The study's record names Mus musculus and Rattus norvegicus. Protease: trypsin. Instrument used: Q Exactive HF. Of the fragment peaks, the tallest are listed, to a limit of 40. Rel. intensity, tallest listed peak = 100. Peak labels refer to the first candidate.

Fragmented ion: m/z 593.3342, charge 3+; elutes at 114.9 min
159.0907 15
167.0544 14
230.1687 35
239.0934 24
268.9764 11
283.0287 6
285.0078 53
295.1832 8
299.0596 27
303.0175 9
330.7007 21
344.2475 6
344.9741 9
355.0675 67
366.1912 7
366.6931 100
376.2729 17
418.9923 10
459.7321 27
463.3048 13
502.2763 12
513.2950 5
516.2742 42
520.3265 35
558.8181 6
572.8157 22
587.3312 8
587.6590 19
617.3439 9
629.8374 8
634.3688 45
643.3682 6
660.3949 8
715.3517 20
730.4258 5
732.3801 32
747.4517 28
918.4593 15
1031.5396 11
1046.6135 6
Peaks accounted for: y(1) +K(tmt) = 376.2729, y(2) +S = 463.3048, y(3) +G = 520.3265, y(4) +N = 634.3688, y(5) +L = 747.4517, y(7) +WI = 1046.6135, b(5) = 732.3801, b(5)++ = 366.6931, b(6) +W = 918.4593, b(6)++ = 459.7321, b(7) +I = 1031.5396, b(7)++ = 516.2742, b(8)++ +L = 572.8157, b(9)++ +N = 629.8374, y(4)-NH3 = 617.3439, y(5)-NH3 = 730.4258, b(3)-NH3 = 513.2950, b(5)-NH3 = 715.3517, precursor-H2O+++ = 587.3312, precursor-NH3+++ = 587.6590, imm W = 159.0907, intact tag = 230.1687
Rank 1: (tmt)-RSGSDWILNGSK(tmt)
Estimated probability: 99%
PTMs: a TMT 6/10/11-plex tag on the N-terminus and a TMT 6/10/11-plex tag on K12
Molecular formula: C72[13C]8H130N20[15N]2O23
Calculated mass: 1776.9888 Da
Intensity explained: 63%
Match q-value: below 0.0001